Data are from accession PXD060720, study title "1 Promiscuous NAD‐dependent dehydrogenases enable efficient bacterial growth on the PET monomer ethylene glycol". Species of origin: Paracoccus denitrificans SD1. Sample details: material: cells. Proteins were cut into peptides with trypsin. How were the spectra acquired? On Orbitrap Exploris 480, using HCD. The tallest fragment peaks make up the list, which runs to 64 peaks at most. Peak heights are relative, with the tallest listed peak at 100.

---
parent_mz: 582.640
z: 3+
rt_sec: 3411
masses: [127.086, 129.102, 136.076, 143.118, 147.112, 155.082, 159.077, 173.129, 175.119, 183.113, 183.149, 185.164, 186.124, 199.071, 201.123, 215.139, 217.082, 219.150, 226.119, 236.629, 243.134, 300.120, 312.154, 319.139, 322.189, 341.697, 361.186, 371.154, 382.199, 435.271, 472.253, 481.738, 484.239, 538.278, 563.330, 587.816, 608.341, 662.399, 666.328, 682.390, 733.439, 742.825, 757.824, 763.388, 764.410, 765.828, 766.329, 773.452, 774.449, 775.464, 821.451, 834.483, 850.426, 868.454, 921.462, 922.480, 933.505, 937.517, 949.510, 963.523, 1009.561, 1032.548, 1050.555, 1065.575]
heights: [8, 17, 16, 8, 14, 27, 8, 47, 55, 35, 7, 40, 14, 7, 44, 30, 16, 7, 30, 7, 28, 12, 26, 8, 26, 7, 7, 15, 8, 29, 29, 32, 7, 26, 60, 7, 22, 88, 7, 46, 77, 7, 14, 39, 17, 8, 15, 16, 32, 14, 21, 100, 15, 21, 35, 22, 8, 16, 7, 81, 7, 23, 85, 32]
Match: VFSSSTGVIGEPLPAER - 90%
Chemical formula: C77H124N20O26; Explained intensity: 15%; Cleavages seen: 4 of 16; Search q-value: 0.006; Source protein: Arginine biosynthesis bifunctional protein ArgJ (argJ, A1B590); Location: 171-187; Protein's organism: Paracoccus denitrificans; Residues whose order the peaks leave open: V1-I9, G10-E11, P12-L13, P14-E16
Fragment matches:
963.523  y_9-18
175.119  y_1
682.390  y_6
472.253  y_4
868.454  y_8
219.150  a_2
341.697  y_6^2
236.629  y_4^2
Looks chimeric with: LSETAVQIFR (2+, m/z 582.32): b_2 201.123, y_2 322.189, y_3 435.271, y_4 563.330, y_5 662.399, y_6 733.439, y_7 834.483, y_9 1050.555